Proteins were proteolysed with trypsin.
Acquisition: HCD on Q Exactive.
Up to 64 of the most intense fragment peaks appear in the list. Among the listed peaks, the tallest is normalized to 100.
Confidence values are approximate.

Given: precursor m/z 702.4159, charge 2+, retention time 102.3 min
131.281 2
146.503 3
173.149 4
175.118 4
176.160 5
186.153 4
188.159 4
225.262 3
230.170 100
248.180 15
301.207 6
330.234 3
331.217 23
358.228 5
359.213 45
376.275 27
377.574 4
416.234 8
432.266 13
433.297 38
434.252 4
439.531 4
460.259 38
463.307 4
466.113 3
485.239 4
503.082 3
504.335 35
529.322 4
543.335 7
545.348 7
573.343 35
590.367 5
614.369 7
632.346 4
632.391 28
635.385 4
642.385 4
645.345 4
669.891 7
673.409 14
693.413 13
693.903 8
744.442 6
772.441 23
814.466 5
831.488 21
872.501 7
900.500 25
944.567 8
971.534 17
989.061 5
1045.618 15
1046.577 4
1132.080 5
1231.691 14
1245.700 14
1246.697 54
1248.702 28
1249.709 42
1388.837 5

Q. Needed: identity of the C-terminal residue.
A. That is lysine (K).

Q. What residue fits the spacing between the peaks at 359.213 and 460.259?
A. The separation is 101.046, consistent with threonine (T) at residue mass 101.048.

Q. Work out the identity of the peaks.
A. y1+ +K[+229.1629] = 376.275, y2+ +G = 433.297, y3+ +A = 504.335, y4+ +Q = 632.391, y6+ +QA = 831.488, y7+ +L = 944.567, y8+ +T = 1045.618, b1+ +[+229.1629]-E = 359.213, b2+ +T = 460.259, b3+ +L = 573.343, b5+ +QA = 772.441, b6+ +Q = 900.500, b7+ +A = 971.534, y6-NH3+ = 814.466, a1+ = 331.217, a2+ = 432.266, a3+ = 545.348, a5+ = 744.442, a6+ = 872.501, precursor-H2O++ = 693.413, precursor-NH3++ = 693.903, cleaved tag = 230.170

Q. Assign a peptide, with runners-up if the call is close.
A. [+229.1629]-ETLQAQAGK[+229.1629]
Match confidence: 0.99

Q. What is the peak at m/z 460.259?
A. That's b2+ at m/z 460.259, in other words the first 2 residues (ET), charge 1+.

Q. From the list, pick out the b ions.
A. b1, b2, b3, b5, b6 and b7.

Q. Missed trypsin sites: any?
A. No.

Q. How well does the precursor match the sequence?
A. Taking 702.4166 as the calculated m/z, the error equals -0.9 ppm.